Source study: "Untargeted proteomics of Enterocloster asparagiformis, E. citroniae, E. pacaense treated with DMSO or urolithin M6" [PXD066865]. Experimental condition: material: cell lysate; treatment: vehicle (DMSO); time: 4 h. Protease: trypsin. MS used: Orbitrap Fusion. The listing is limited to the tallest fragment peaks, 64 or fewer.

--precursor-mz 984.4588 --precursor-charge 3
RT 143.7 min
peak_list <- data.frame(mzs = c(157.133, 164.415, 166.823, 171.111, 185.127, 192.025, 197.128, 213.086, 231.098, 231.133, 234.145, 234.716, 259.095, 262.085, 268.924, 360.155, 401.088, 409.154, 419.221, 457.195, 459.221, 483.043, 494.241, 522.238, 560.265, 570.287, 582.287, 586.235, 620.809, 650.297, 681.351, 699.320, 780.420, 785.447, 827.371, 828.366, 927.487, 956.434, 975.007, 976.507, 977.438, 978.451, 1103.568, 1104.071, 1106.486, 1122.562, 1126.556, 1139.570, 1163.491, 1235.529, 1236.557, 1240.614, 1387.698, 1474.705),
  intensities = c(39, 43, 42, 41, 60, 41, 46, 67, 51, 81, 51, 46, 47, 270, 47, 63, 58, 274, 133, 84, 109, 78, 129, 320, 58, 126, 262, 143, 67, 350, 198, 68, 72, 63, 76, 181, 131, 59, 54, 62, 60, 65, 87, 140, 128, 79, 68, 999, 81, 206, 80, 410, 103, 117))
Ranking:
1. NM[Oxidation]FIQPTEEELESFTPDFVVYNASK, probability 99%
Calculated monoisotopic mass: 2950.3583 Da | Precursor mass error: -1.2 ppm | Protein match: Phosphoenolpyruvate carboxykinase (ATP) (pckA, C0D045) | Order not shown by the fragments: N1-M2, P6-E8, L11-E12, P16-D17, N22-A23, S24-K25
Interpreted peaks:
- PD internal, 213.086
- TE internal, 231.098
- y2, 234.145
- b2, 262.085
- PDF internal, 360.155
- b3, 409.154
- y4, 419.221
- PTEE internal, 457.195
- PDFV internal, 459.221
- a4, 494.241
- b4, 522.238
- y10²⁺, 570.287
- y5, 582.287
- PTEEE internal, 586.235
- y11²⁺, 620.809
- b5, 650.297
- y6, 681.351
- PTEEEL internal, 699.320
- y7, 780.420
- y8, 927.487
- b8, 977.438
- precursor-H2O³⁺, 978.451
- b9, 1106.486
- y10-NH3, 1122.562
- y10, 1139.570
- b10, 1235.529
- y11, 1240.614
- y12, 1387.698
- y13, 1474.705